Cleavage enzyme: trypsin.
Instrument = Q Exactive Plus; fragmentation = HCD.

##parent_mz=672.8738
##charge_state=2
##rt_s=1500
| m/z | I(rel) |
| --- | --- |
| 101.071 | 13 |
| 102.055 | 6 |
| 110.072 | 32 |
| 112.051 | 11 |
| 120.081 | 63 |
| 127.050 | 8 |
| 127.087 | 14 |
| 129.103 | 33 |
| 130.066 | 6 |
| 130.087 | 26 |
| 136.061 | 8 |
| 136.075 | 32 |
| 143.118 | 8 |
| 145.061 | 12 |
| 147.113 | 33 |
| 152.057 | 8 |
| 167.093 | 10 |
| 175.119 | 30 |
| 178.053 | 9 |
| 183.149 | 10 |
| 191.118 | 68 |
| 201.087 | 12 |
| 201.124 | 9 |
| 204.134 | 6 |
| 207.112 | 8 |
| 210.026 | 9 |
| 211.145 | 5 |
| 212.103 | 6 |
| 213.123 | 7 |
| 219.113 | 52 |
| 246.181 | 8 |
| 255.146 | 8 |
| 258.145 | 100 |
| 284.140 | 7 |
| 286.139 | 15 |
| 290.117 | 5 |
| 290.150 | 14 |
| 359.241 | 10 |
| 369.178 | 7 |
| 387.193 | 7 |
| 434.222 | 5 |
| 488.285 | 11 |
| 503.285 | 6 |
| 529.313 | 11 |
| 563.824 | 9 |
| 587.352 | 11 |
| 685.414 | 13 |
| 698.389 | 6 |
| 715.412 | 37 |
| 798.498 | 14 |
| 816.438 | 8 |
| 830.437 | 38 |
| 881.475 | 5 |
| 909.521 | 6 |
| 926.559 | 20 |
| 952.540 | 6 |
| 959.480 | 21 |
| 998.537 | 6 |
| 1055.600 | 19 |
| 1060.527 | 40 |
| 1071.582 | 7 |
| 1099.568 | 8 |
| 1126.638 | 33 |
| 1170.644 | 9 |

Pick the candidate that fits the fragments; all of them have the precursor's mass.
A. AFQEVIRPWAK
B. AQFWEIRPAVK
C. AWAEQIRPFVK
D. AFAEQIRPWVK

Choice D (AFAEQIRPWVK). Matched b and y ion counts: 4 for A, 3 for B, 3 for C and 13 for D.

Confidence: confident, 99%
Interpreted peaks:
mz,ion
147.11,y1
246.18,y2
529.31,y4
685.41,y5
798.50,y6
926.56,y7
1055.60,y8
1126.64,y9
563.82,y9^2+
219.11,b2
290.15,b3
816.44,b7
1099.57,b9
129.10,y1-H2O
130.09,y1-NH3
191.12,a2
101.07,Imm-Q
102.06,Imm-E
120.08,Imm-F